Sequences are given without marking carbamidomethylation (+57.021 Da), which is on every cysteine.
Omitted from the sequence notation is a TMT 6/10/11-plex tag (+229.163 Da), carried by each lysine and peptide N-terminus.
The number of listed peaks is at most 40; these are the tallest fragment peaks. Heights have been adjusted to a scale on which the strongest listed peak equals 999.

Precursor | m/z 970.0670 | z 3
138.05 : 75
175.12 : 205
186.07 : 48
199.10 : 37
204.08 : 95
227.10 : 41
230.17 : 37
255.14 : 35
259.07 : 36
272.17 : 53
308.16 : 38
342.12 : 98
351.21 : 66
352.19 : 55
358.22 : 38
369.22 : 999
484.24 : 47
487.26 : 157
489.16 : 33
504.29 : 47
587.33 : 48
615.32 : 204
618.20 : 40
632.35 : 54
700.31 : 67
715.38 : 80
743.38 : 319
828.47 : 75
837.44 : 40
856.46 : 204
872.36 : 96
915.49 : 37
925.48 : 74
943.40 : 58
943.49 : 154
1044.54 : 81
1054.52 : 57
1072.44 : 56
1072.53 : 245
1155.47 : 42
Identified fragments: {"175.12": "y1", "199.10": "int(EP-CO)", "227.10": "int(EP)", "230.17": "cleaved tag", "255.14": "y2-NH3", "272.17": "y2", "342.12": "int(PED)", "351.21": "y3-H2O", "352.19": "y3-NH3", "358.22": "b2", "369.22": "y3", "484.24": "y4", "487.26": "b3", "489.16": "int(PEDM[Oxidation])", "587.33": "a4", "615.32": "b4", "618.20": "int(PEDM[Oxidation]E)", "700.31": "y6", "715.38": "a5", "743.38": "b5", "828.47": "a6", "856.46": "b6", "872.36": "y8", "915.49": "a7", "925.48": "b7-H2O", "943.40": "y9", "943.49": "b7", "1044.54": "a8", "1054.52": "b8-H2O", "1072.44": "y10", "1072.53": "b8", "1155.47": "y11-CH4SO"}
Top hit: AGEQQLSEPEDM[Oxidation]EM[Oxidation]EAGDTDDPPR
Confidence: confident
Could also be: none
Error: -14.9 ppm
Explained intensity: 90%
Source protein: Ubiquitin carboxyl-terminal hydrolase 7 (Usp7, Q6A4J8)
Location: 13-36
Observed mass: 2907.179 Da

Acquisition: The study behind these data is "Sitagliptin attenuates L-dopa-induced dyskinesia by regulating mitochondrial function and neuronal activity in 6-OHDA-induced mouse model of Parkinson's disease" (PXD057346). Organism of origin: Mus musculus. The sample: run type: fraction series; material: striatum; mixed conditions: vehicle + L-dopa and sitagliptin + L-dopa; fraction: fraction 01. Peptides were generated by digestion with trypsin. The instrument in this experiment was Orbitrap Exploris 240; ions were fragmented by HCD.